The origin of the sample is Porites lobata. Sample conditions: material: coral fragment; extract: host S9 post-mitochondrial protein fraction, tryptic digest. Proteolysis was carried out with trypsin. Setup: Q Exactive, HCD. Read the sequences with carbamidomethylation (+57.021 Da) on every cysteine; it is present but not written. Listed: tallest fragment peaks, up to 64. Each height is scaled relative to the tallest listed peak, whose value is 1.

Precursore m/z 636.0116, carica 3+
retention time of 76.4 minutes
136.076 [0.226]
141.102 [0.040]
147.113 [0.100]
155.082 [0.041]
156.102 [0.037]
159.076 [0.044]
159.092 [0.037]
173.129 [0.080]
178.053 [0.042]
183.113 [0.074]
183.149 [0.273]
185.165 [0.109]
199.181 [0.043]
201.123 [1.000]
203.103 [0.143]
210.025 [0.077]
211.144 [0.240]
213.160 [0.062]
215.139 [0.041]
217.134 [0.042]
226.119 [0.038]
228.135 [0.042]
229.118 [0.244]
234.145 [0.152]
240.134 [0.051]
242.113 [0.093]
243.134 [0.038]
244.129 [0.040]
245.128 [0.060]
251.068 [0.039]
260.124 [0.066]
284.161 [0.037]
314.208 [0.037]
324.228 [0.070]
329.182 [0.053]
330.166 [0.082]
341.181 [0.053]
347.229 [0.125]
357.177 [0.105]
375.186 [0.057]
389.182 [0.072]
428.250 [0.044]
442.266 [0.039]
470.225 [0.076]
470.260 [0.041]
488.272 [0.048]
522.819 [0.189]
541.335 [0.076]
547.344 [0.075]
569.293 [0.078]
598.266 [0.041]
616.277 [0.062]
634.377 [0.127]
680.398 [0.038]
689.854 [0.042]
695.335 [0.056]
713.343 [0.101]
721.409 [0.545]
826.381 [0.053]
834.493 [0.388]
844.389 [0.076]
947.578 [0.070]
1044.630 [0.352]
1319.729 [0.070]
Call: DITGTVGSMPLISSSIISK
How sure: 99%
Other possibilities: nothing close
Modifications: none; Bonds covered: 12 of 18; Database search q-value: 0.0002; Organism: Porites lobata
Interpreted peaks:
  201.123 a2
  721.409 y7
  834.493 y8
  1044.630 y10
  183.149 int(PL-CO)
  229.118 b2
  211.144 int(PL)
  522.819 y10^2
  234.145 y2
  634.377 y6
  347.229 y3
  713.343 b8-H2O
  147.113 y1
  242.113 int(TGT-H2O)
  330.166 b3
  569.293 b6-H2O
  844.389 b9-H2O
  470.225 b5-H2O
  547.344 y5
  947.578 y9
  324.228 int(PLI)
  1319.729 y13
  260.124 int(TGT)
  375.186 int(ISSS)
  159.076 int(TG)
  215.139 int(IT)
  244.129 int(VGS)
  226.119 int(VGS-H2O)
  314.208 int(LIS)